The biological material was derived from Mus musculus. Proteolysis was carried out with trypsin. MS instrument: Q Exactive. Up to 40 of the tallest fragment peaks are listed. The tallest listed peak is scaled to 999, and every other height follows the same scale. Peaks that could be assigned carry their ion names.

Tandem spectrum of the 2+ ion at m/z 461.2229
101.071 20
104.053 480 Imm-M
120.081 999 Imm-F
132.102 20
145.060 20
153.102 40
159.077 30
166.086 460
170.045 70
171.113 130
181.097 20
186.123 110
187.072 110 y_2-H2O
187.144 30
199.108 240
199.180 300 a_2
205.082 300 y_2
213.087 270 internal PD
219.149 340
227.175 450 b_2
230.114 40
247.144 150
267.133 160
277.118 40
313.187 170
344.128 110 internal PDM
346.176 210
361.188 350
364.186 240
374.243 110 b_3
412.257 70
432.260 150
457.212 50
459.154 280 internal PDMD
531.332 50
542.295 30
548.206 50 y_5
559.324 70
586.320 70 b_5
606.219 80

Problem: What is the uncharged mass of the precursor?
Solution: The value is 920.431 Da, the product of (m/z − 1.00728) and 2.

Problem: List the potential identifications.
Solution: {"LLFPDMDA": "90%"}

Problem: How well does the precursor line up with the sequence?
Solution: The deviation from the calculated m/z of 461.2230 is -0.1 ppm.

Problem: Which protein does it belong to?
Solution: Complement C1q subcomponent subunit B (C1qb, P14106), residues 246 to 253 (shared; other genes: 1).

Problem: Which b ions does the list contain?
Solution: b2, b3 and b5.

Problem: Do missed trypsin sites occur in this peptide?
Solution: No missed sites.